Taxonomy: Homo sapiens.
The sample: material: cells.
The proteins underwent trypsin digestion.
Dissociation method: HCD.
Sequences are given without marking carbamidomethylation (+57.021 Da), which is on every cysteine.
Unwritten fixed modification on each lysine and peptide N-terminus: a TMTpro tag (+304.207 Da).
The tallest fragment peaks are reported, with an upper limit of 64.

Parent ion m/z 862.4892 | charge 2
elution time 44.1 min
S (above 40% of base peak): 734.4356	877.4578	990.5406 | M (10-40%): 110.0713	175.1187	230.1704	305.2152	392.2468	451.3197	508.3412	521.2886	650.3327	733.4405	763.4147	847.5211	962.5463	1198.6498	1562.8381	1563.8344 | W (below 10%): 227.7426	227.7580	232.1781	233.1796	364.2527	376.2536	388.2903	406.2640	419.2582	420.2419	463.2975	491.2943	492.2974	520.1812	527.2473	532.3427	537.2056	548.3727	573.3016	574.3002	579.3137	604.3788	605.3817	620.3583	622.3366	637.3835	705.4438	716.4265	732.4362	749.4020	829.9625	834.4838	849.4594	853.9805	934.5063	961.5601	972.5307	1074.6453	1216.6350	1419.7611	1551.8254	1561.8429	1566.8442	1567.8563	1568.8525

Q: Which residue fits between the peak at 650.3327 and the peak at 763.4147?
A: The two peaks differ by 113.0820; this matches leucine or isoleucine (L/I), residue mass 113.0841.

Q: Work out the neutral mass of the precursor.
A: 1722.964 Da [(m/z − 1.00728) × 2].

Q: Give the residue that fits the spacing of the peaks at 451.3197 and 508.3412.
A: Gap of 57.0215 observed, consistent with residue mass 57.0215 for glycine (G).

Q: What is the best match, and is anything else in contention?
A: SEELNLPEGK
How sure: 99%

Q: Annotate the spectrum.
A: 451.32: y1 +K, 508.34: y2 +G, 637.38: y3 +E, 734.44: y4 +P, 847.52: y5 +L, 961.56: y6 +N, 1074.65: y7 +L, 392.25: b1 +S, 521.29: b2 +E, 650.33: b3 +E, 763.41: b4 +L, 877.46: b5 +N, 990.54: b6 +L, 1216.64: b8 +PE, 620.36: y3-NH3, 716.43: y4-H2O, 972.53: b6-H2O, 364.25: a1, 622.34: a3, 849.46: a5, 962.55: a6, 853.98: precursor-NH3(2+), 305.22: whole tag

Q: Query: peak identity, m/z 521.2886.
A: Assignment for m/z 521.2886: b2, i.e. the first 2 residues (SE), charge 1+.

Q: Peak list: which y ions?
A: y1, y2, y3, y4, y5, y6 and y7.

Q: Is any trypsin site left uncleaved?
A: None were missed.